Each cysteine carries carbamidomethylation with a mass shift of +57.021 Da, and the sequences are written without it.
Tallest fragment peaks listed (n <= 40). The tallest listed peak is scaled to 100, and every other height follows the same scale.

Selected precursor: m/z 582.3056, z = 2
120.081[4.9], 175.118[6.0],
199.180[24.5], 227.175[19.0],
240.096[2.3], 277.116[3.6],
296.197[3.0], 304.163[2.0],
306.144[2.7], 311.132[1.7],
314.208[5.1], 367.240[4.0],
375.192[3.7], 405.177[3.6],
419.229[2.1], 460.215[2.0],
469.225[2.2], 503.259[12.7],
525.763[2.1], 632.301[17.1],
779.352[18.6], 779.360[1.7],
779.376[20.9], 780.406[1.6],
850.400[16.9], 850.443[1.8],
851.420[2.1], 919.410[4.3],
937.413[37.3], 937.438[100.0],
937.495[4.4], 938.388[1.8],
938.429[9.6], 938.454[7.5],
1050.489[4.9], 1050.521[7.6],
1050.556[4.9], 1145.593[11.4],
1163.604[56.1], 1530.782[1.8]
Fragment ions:
  175.118 y1+
  304.163 y2+
  375.192 y3+
  503.259 y4+
  632.301 y5+
  779.376 y6+
  850.400 y7+
  937.438 y8+
  469.225 y8++
  1050.521 y9+
  525.763 y9++
  227.175 b2+
  314.208 b3+
  919.410 y8-H2O+
  460.215 y8-H2O++
  296.197 b3-H2O+
  367.240 b4-H2O+
  199.180 a2+
  1163.604 parent+
  277.116 int FE
  306.144 int SAF
  405.177 int FEQ
  419.229 int LSAF
  120.081 Imm-F
Ranked matches:
  ILSAFEQAER, secure, 99%
Error: -1.4 ppm
Bond coverage: 9 of 9
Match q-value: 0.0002
Order taken from the database: none

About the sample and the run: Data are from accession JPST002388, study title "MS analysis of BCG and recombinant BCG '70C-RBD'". The study checks expression of a recombinant fusion protein (MPB70 C-terminal region with the SARS-CoV-2 spike receptor-binding domain) in Mycobacterium bovis BCG. Culture filtrate and cell lysate of parental BCG and recombinant BCG 70C-RBD were separated by SDS-PAGE, and bands near 40 and 60 kDa were analysed by LC-MS/MS. Conditions of this sample: organism: Mycobacterium bovis BCG; medium: Sauton medium; extract: SDS-PAGE gel band, in-gel trypsin digest. Digested with trypsin. The instrument used was TripleTOF 5600.